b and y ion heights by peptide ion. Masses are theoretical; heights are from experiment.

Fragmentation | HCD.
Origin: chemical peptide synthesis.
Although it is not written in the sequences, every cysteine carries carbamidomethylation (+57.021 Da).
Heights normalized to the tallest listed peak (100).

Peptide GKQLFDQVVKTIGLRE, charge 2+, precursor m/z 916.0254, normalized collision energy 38
[148.060, 16] y1
[186.124, 82] b2
[304.162, 16] y2
[314.182, 85] b3
[417.246, 10] y3
[427.266, 31] b4
[474.267, 46] y4
[574.335, 9] b5
[587.351, 26] y5
[629.362, 4] y11^2
[688.399, 65] y6
[702.896, 6] y12^2
[816.494, 69] y7
[887.515, 4] y15^2
[915.562, 100] y8
[1014.631, 58] y9
[1142.689, 93] y10
[1257.716, 85] y11
[1404.785, 90] y12
[1517.869, 39] y13
[1645.927, 4] y14

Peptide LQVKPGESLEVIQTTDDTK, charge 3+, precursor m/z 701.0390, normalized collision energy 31
[147.113, 20] y1
[242.150, 92] b2
[248.160, 35] y2
[341.218, 32] b3
[363.187, 17] y3
[404.688, 7] y7^2
[420.235, 11] b8^2
[461.230, 10] y8^2
[469.313, 5] b4
[476.777, 16] b9^2
[478.214, 19] y4
[541.298, 88] b10^2
[579.262, 38] y5
[590.832, 19] b11^2
[680.310, 100] y6
[711.404, 5] b13^2
[752.430, 10] b7
[808.368, 90] y7
[816.902, 14] y15^2
[839.462, 52] b8
[880.949, 5] y16^2
[921.452, 97] y8
[930.483, 10] y17^2
[952.546, 19] b9
[1020.521, 34] y9
[1081.589, 66] b10
[1149.563, 19] y10
[1180.657, 43] b11
[1293.741, 7] b12
[1632.796, 3] y15

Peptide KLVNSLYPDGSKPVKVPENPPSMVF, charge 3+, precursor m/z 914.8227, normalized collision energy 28
[166.086, 8] y1
[242.186, 4] b2
[265.155, 9] y2
[341.255, 6] b3
[455.298, 1] b4
[542.330, 1] b5
[580.280, 5] y5
[655.414, 9] b6
[677.333, 37] y6
[813.964, 2] b15^2
[818.477, 25] b7
[856.956, 3] y16^2
[863.499, 16] b16^2
[914.469, 100] y17^2
[962.995, 2] y18^2
[976.546, 3] b18^2
[1017.471, 6] y9
[1030.557, 8] b9
[1033.568, 20] b19^2
[1082.094, 3] b20^2
[1116.539, 2] y10
[1174.136, 2] b22^2
[1174.610, 7] b11
[1201.607, 2] y22^2
[1239.657, 5] b23^2
[1251.141, 2] y23^2
[1307.683, 2] y24^2

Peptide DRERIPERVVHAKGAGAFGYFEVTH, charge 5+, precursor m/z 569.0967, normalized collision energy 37
[129.066, 3] y2^2
[156.077, 100] y1
[201.093, 2] b3^2
[257.124, 37] y2
[279.143, 5] b4^2
[316.656, 2] y5^2
[356.193, 12] y3
[401.178, 2] b3
[448.733, 1] b7^2
[463.257, 4] b11^3
[485.235, 16] y4
[486.936, 3] b12^3
[526.783, 2] b8^2
[529.634, 6] b13^3
[548.641, 5] b14^3
[572.320, 4] b15^3
[576.318, 5] b9^2
[591.327, 12] b16^3
[615.006, 18] b17^3
[632.304, 24] y5
[664.029, 5] b18^3
[683.036, 11] b19^3
[694.381, 4] b11^2
[729.900, 9] b12^2
[737.391, 4] b20^3
[795.367, 3] y6
[852.389, 6] y7

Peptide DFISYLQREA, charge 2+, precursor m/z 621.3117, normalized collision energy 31
[263.103, 47] b2
[375.199, 8] y3
[376.187, 9] b3
[503.257, 22] y4
[616.341, 28] y5
[779.405, 30] y6
[866.437, 100] y7
[867.425, 30] b7
[979.521, 23] y8

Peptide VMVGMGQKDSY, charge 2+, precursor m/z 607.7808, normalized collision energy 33
[182.081, 19] y1
[231.116, 100] b2
[269.113, 6] y2
[330.185, 5] b3
[387.206, 7] b4
[414.681, 3] y7^2
[492.726, 4] y9^2
[512.235, 37] y4
[518.247, 1] b5
[640.294, 7] y5
[697.315, 41] y6
[828.356, 17] y7
[885.377, 87] y8
[946.448, 5] b9
[984.445, 63] y9
[1033.480, 4] b10
[1115.486, 11] y10

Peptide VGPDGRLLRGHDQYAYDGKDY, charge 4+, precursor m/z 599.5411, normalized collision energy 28
[157.097, 12] b2
[182.081, 20] y1
[297.108, 14] y2
[299.129, 1] y5^2
[369.177, 2] b4
[380.661, 12] y6^2
[416.180, 9] y7^2
[425.203, 6] y3
[426.198, 2] b5
[467.916, 83] b13^3
[482.225, 31] y4
[497.711, 3] y8^2
[522.271, 54] b14^3
[545.950, 32] b15^3
[579.828, 9] b11^2
[597.251, 43] y5
[600.304, 29] b16^3
[637.342, 45] b12^2
[638.647, 11] b17^3
[676.329, 9] y17^3
[700.352, 4] b19^3
[701.371, 100] b13^2
[714.672, 1] y18^3
[738.694, 6] b20^3
[747.022, 33] y19^3
[760.315, 68] y6
[766.030, 75] y20^3
[782.903, 34] b14^2
[818.421, 42] b15^2
[831.352, 30] y7
[899.953, 4] b16^2
[957.466, 4] b17^2
[985.977, 4] b18^2
[994.415, 10] y8